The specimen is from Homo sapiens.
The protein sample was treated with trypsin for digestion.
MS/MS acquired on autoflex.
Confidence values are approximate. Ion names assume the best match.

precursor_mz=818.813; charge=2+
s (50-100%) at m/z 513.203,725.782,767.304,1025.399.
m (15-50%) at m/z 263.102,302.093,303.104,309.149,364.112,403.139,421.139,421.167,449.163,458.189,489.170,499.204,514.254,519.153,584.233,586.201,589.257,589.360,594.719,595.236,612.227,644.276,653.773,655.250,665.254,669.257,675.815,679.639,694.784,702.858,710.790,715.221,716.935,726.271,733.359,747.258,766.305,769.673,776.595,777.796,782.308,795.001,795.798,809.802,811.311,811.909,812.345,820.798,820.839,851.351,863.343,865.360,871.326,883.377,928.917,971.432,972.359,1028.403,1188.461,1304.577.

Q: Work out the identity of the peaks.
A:
y4	514.25
y5	665.25
y6	766.31
y7	865.36
y8	1025.40
y8++	513.20
y9	1188.46
y11++	725.78
b3	302.09
b4	449.16
b5	612.23
b7	871.33
a4	421.17
a5	584.23
precursor-H2O++	809.80

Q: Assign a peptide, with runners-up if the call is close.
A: GEDFYC[Carbamidomethyl]VTC[Trioxidation]HETK (strong)